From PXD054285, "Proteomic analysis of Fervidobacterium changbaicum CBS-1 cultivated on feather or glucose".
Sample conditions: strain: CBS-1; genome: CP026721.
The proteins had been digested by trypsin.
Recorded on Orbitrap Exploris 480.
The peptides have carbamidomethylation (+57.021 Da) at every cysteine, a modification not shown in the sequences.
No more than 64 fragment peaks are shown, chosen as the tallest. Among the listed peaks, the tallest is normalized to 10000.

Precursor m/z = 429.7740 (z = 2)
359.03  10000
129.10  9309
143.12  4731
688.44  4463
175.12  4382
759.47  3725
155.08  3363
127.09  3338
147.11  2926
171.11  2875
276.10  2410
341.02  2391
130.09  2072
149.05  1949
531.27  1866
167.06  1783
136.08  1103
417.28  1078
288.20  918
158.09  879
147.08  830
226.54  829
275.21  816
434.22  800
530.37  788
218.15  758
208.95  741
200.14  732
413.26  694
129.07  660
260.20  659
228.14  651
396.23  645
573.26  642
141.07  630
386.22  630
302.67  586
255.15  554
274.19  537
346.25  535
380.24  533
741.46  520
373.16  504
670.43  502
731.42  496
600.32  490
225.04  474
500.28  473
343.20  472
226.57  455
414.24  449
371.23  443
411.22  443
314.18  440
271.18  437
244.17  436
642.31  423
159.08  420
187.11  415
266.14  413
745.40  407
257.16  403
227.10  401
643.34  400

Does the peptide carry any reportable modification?
No modification to report.

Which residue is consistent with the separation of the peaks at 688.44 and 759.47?
Subtraction gives 71.03, which matches the residue mass of alanine (A) (71.04).

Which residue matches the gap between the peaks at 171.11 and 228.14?
The interval measures 57.03 and matches glycine (G), residue mass 57.02.

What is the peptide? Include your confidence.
{"VAGTIAAKK": "99%"}

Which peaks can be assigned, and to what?
mz,ion
129.10,y1-H2O
130.09,y1-NH3
143.12,a2
147.11,y1
171.11,b2
200.14,a3
228.14,b3
271.18,internal AAK
275.21,y2
343.20,internal AGTI
346.25,y3
380.24,y8++
417.28,y4
530.37,y5
670.43,y7-H2O
688.44,y7
741.46,y8-H2O
759.47,y8

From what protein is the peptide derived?
Peptidase S8 (CBS1_04230, A0ABX5QSD6), residues 231 to 239; it is shared, with other genes numbering 1.

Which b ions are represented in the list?
b2 and b3.

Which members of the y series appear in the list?
y1, y2, y3, y4, y5, y7 and y8.